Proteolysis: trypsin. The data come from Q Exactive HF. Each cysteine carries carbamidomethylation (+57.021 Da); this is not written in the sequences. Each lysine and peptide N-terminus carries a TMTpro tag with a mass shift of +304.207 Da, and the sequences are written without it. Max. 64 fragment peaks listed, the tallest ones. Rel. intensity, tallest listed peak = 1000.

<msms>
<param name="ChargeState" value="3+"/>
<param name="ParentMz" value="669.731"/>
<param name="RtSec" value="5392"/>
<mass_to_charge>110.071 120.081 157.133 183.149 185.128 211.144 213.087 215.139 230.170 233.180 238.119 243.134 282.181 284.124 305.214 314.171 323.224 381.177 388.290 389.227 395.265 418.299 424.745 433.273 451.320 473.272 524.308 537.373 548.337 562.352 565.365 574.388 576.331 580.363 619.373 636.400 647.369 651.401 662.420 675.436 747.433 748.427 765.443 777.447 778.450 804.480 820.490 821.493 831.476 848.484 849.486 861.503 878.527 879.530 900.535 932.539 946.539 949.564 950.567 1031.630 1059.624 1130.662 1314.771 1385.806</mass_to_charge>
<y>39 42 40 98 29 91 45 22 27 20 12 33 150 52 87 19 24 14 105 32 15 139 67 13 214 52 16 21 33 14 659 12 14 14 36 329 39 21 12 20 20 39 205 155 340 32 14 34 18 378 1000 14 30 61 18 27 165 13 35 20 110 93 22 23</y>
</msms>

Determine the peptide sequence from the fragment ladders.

Taking the precursor at m/z 669.731 with its charge of 3+, we get a neutral mass of 2006.171 Da.

Reading the y ions from the C-terminus, with water plus a proton (19.018) as the start:
y1 451.320: +432.302 = K(+304.21)
y3 636.400: +185.080 = a gap that could be A + N, or G + Q
y4 765.443: +129.043 = E
y5 878.527: +113.084 = L/I
y6 949.564: +71.037 = A
Step from the last y ion to MH+: 1057.61 = a gap, left open

With a proton (1.007) as the starting point, the b ladder from the N-terminus reads:
b1 418.299: +417.292 = L/I with the terminal +304.21
b2 565.365: +147.066 = F
b3 662.420: +97.055 = P
b4 777.447: +115.027 = D
b5 848.484: +71.037 = A

Joining the ladders at b 848.484 and y 949.564: 210.14 = a gap that could be L/I + P

What the steps support is LFPDA[210.14]ALE[185.080]K; they leave the rest open. Leu and Ile weigh the same, so both are written L.

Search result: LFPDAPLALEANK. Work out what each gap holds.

Gap 210.14 -> PL (210.137)
Gap 185.080 -> AN (185.080)
Peptide mass: 2006.170 Da (calculated).

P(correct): 99%
Fragment annotation: Imm-F (120.081), internal-LA-CO (157.133), internal-PL-CO (183.149), internal-LA (185.128), internal-PL (211.144), internal-PD (213.087), internal-LE-CO (215.139), internal-LE (243.134), internal-APL (282.181), internal-PDA (284.124), intact tag (305.214), internal-ALE (314.171), internal-PDAP (381.177), internal-PLAL (395.265), b1 (418.299), y1 (451.320), internal-PLALE (524.308), a2 (537.373), y2-NH3 (548.337), b2 (565.365), y3-NH3 (619.373), y3 (636.400), b3 (662.420), y4-H2O (747.433), y4 (765.443), b4 (777.447), a5 (820.490), b5 (848.484), y5-NH3 (861.503), y5 (878.527), y6-NH3 (932.539), y6 (949.564)